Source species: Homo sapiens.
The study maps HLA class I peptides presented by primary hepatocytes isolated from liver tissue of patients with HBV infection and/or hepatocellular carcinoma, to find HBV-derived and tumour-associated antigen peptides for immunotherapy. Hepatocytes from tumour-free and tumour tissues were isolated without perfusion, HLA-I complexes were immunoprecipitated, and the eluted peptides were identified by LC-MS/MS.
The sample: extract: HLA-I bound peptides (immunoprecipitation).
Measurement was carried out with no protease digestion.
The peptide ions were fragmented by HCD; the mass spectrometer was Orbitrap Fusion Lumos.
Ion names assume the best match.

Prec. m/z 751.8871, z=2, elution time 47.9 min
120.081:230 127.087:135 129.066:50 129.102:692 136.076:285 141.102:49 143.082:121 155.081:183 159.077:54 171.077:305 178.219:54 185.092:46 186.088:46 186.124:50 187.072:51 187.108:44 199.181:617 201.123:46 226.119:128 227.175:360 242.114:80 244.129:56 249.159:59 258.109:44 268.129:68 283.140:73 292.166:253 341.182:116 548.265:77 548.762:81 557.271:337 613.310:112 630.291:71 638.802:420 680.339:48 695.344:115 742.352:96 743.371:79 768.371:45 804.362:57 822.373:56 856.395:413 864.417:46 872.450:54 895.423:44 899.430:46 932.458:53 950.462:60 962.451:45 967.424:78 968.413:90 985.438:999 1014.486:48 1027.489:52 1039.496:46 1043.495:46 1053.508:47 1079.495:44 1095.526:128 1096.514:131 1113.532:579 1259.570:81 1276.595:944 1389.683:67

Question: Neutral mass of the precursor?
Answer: It comes to 1501.760 Da, via (m/z − 1.00728) × 2.

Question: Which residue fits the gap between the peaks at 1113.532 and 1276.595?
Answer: The separation is 163.063, consistent with tyrosine (Y) at residue mass 163.063.

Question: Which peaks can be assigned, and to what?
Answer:
120.08  imm. F
136.08  imm. Y
199.18  a2
227.18  b2
292.17  internal YK
548.27  y8-18^2+
548.76  y8-17^2+
557.27  y8^2+
613.31  y4
630.29  y9-17^2+
638.80  y9^2+
695.34  y10^2+
742.35  y5
743.37  p-17^2+
856.40  y6
872.45  b7-18
967.42  y7-18
968.41  y7-17
985.44  y7
1095.53  y8-18
1096.51  y8-17
1113.53  y8
1259.57  y9-17
1276.60  y9
1389.68  y10

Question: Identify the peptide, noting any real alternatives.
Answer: IIYKENERFQY
ID confidence: 99%
Alternatives: none

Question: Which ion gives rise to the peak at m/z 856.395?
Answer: That peak, m/z 856.395, is y6: the last 6 residues (NERFQY), charge 1+.

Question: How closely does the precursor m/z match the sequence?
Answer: Theoretical m/z 751.8855; mass error +2.1 ppm.